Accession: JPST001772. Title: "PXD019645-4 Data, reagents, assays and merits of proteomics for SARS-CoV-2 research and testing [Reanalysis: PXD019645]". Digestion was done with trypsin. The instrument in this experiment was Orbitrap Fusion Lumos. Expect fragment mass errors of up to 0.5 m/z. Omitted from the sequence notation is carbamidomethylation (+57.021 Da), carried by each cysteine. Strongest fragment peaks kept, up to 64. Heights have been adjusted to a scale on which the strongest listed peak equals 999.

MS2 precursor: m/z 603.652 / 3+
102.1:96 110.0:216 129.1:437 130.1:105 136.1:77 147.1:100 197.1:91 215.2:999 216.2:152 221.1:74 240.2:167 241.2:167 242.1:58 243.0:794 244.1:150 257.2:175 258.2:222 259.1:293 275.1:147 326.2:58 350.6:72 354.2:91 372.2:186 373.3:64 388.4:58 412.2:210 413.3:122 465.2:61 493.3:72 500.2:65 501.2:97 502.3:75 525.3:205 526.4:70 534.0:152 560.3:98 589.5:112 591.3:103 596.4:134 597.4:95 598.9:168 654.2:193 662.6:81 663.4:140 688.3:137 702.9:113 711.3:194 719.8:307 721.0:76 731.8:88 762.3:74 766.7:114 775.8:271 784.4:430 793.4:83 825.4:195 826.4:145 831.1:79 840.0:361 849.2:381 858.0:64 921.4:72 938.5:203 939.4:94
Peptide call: IEELEEKLNDALHQK
Confidence: 0.99
Also possible: nothing close
Formula: C78H129N21O28 | Calculated monoisotopic mass: 1807.9316 Da | Intensity explained: 49% | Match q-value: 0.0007 | Neutral mass: 1807.934 Da | Residues whose order the peaks leave open: I1-E2, L4-E6
Fragment matches: 215.2 a2; 243.0 b2; 129.1 y1-H2O; 784.4 y13 2+; 719.8 y12 2+; 110.0 immonium H; 412.2 y3; 525.3 y4; 938.5 y8; 825.4 y7; 711.3 y6; 372.2 b3; 534.0 y9 2+; 275.1 y2; 596.4 y5; 147.1 y1; 939.4 y8 isotope; 354.2 b3-H2O; 493.3 b8 2+; 526.4 y4 isotope; 373.3 b3 isotope